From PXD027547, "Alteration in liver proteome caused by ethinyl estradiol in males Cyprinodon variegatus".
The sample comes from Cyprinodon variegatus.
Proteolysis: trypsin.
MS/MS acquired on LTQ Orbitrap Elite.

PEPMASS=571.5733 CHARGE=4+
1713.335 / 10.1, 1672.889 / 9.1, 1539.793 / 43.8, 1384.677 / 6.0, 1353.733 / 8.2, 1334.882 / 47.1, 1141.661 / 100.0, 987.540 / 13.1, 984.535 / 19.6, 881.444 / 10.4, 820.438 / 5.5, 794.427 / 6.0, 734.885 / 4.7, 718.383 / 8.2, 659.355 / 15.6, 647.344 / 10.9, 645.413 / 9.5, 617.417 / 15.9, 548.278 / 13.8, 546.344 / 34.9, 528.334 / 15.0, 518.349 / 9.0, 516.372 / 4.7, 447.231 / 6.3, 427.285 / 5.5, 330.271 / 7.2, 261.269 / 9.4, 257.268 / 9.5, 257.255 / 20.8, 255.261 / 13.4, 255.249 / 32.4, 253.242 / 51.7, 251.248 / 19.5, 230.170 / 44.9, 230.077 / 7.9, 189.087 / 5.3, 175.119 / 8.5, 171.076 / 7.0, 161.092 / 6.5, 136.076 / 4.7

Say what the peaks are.
136.076 immonium Y | 161.092 a_2 | 171.076 b_2-H2O | 175.119 y_1 | 189.087 b_2 | 230.170 whole tag | 447.231 y_4 | 518.349 a_3 | 528.334 b_3-H2O | 546.344 b_3 | 548.278 y_5 | 617.417 a_4 | 645.413 b_4 | 647.344 y_6 | 659.355 ADK[+229.1629]D internal | 718.383 y_7 | 734.885 y_11(2+) | 881.444 y_8 | 1353.733 y_10 | 1539.793 y_12

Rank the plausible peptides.
TSK[+229.1629]VVADK[+229.1629]DYAVTANSR
Confidence: confident
Could also be: nothing close

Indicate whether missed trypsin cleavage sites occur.
2: after K3 and K8.